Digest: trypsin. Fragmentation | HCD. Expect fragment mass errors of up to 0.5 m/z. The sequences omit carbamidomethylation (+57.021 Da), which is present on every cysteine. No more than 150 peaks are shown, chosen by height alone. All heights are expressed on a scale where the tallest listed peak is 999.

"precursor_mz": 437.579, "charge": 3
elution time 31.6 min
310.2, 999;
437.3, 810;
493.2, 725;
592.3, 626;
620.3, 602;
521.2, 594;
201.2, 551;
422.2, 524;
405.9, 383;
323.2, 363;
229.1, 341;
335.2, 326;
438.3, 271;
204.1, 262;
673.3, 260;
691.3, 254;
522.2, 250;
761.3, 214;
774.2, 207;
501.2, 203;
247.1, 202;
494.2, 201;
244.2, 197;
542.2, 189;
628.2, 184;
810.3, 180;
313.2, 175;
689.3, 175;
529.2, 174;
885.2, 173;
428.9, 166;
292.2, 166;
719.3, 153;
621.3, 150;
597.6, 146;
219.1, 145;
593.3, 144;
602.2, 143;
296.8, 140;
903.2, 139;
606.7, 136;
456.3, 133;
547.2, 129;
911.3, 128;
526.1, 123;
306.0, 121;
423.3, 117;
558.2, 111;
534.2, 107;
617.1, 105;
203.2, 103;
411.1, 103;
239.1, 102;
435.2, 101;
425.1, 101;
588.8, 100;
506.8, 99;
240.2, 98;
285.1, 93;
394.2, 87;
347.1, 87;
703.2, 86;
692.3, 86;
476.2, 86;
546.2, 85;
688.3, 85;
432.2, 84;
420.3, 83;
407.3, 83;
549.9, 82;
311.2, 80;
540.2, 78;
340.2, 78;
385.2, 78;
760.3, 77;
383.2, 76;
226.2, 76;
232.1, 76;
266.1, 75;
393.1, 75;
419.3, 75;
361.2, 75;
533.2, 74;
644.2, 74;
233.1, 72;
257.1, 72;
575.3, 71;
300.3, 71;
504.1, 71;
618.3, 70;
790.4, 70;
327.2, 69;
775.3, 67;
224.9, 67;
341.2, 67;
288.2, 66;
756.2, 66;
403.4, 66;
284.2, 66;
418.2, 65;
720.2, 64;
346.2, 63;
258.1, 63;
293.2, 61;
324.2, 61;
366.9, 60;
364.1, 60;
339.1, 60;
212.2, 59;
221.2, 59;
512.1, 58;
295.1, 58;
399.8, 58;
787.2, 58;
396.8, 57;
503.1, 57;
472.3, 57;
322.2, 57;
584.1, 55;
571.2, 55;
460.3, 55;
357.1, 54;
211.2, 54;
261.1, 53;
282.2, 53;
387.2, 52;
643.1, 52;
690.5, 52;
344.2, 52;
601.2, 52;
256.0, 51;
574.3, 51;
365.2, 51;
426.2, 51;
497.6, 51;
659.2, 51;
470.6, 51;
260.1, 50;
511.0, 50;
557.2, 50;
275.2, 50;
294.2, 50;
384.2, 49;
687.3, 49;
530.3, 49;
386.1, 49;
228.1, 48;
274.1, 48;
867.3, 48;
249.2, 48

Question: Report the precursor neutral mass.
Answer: Neutral mass = 3 × (m/z − 1.00728) = 1309.715 Da.

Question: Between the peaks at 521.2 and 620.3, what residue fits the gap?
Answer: Spacing 99.1 -> valine (V), residue mass 99.1.

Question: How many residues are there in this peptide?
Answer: Its length is 13 residues.

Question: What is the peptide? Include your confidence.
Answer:
  GHQVVVVVSAMGK - 99%

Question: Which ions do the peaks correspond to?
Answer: y5 at 493.2; y6 at 592.3; b6 at 620.3; b5 at 521.2; b4 at 422.2; b3 at 323.2; y3 at 335.2; y2 at 204.1; y7 at 691.3; b5 M+1 at 522.2; y5 M+1 at 494.2; b7 at 719.3; b6 M+1 at 621.3; y6 M+1 at 593.3; y6^2 at 296.8; b3-17 at 306.0; b4 M+1 at 423.3; a4 at 394.2; y7 M+1 at 692.3; y5-17 at 476.2; y8 at 790.4; b7 M+1 at 720.2; a3 at 295.1

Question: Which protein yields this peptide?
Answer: Aspartokinase 2 (lysC, P08495), residues 33 to 45.

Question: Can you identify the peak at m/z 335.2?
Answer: Ion y3 is the peak at m/z 335.2: the last 3 residues (MGK), charge 1+.

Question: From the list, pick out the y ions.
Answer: y2, y3, y5, y6, y7 and y8.